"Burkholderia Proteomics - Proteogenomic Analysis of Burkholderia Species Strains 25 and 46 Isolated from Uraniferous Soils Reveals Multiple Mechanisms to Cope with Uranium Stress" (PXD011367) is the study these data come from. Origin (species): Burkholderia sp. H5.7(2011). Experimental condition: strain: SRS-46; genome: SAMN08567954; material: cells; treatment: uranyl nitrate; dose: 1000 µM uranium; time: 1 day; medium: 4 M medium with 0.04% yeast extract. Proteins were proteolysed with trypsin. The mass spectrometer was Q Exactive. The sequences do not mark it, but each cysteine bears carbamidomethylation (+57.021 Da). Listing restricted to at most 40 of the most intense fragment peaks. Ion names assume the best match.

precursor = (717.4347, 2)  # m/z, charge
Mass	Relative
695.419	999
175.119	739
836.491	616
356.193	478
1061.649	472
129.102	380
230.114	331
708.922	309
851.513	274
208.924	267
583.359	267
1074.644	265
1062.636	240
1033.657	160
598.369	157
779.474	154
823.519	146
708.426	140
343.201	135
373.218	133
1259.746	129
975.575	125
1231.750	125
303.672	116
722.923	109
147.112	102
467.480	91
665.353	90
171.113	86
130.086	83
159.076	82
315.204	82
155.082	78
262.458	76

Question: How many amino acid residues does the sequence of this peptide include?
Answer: Residues: 14.

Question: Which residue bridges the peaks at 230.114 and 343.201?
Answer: The distance between the peaks is 113.087, which fits the residue mass of leucine or isoleucine (L/I), 113.084.

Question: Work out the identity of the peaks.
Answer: y(1) (175.119) | y(8) (836.491) | y(3)-NH3 (356.193) | b(11) (1061.649) | b(3) (230.114) | precursor-NH3++ (708.922) | b(9) (851.513) | y(5) (583.359) | y(10)-NH3 (1074.644) | a(11) (1033.657) | b(6) (598.369) | y(7) (779.474) | a(9) (823.519) | precursor-H2O++ (708.426) | b(4) (343.201) | y(3) (373.218) | b(13) (1259.746) | y(9)-NH3 (975.575) | a(13) (1231.750) | b(2) (159.076) | a(4) (315.204) | internal GP (155.082)

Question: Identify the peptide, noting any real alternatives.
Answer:
  TGAIVRGPVPLPTR	near certain, 99%

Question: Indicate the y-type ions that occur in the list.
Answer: y1, y3, y5, y7 and y8.

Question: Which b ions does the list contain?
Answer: b2, b3, b4, b6, b9, b11 and b13.

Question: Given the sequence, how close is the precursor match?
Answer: A theoretical m/z of 717.4330 puts the error at +2.4 ppm.